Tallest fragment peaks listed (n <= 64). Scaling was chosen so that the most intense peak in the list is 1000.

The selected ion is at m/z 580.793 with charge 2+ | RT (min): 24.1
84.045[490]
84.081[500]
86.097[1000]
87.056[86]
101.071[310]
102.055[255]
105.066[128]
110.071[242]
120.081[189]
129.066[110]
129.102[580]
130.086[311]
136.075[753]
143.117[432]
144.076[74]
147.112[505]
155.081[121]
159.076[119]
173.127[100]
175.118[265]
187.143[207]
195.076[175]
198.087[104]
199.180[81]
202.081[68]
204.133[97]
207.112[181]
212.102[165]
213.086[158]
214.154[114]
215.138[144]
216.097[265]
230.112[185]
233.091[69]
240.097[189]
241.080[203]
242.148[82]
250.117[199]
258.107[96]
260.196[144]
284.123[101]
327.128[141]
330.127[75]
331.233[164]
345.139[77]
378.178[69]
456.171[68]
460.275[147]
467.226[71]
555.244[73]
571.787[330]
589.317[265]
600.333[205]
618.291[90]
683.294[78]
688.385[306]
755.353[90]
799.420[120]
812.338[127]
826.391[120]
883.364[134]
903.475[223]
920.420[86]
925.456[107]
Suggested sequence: QESQVEEALK
Match confidence: 99%
Formula: C48H81N13O20
Calculated monoisotopic mass: 1159.5721 Da
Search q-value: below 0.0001
Residues whose order the peaks leave open: Q1-E2
Peak labels:
immonium E-H2O	84.045
immonium K-NH3	84.081
immonium L/I	86.097
a(1)	101.071
immonium E	102.055
y(1)-H2O	129.102
y(1)-NH3	130.086
y(1)	147.112
int SQ-H2O	198.087
int SQ	216.097
a(2)	230.112
b(2)-H2O	240.097
b(2)-NH3	241.080
b(2)	258.107
y(2)	260.196
b(3)-H2O	327.128
int EEA	330.127
y(3)	331.233
b(3)	345.139
b(4)-NH3	456.171
y(4)	460.275
b(5)-NH3	555.244
precursor-H2O++	571.787
y(5)	589.317
b(6)-H2O	683.294
y(6)	688.385
y(7)-NH3	799.420
b(7)-H2O	812.338
y(8)	903.475

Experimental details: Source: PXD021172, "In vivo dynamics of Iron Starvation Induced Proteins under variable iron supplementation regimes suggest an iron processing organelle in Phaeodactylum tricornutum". The sample was obtained from Phaeodactylum tricornutum. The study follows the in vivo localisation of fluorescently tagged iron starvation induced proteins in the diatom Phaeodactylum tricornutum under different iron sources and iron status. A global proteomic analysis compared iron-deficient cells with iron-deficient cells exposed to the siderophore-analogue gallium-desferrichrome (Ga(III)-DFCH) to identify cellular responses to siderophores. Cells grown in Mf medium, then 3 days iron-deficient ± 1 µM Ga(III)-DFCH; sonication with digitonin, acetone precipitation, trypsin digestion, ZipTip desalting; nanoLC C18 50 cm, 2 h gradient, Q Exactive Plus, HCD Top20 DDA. Sample details: material: cells. Protease: trypsin. Note that the instrument was Q Exactive Plus.